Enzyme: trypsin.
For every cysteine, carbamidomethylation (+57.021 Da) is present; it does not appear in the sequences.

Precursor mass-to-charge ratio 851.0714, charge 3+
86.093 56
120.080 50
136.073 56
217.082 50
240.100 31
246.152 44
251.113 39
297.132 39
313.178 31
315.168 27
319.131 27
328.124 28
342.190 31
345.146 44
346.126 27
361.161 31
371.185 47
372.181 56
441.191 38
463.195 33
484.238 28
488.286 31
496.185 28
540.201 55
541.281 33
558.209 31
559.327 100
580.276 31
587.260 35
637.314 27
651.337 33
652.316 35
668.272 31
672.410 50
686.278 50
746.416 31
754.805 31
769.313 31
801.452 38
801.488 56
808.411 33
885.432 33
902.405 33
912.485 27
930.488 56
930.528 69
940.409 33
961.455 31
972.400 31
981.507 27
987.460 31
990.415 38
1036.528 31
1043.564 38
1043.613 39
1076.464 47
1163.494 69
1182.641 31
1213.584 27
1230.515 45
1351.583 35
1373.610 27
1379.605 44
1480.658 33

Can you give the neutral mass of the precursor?
With 1.00728 as the proton mass, (m/z − 1.00728) × 3 = 2550.192 Da.

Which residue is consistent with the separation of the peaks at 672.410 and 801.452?
That is a gap of 129.042, so it matches glutamate (E) (residue mass 129.043).

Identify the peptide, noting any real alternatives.
MFDSRYEFSSEELEEIAEIAR
Confidence in the match: 99%

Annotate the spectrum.
120.08: Imm-F, 246.15: y2+, 346.13: internal SEE, 372.18: internal EEL, 488.29: y4+, 559.33: y5+, 651.34: y11++, 672.41: y6+, 754.81: b12++, 801.45: y7+, 912.49: y8-H2O+, 930.49: y8+, 940.41: b15++, 1043.56: y9+, 1076.46: b8+, 1163.49: b9+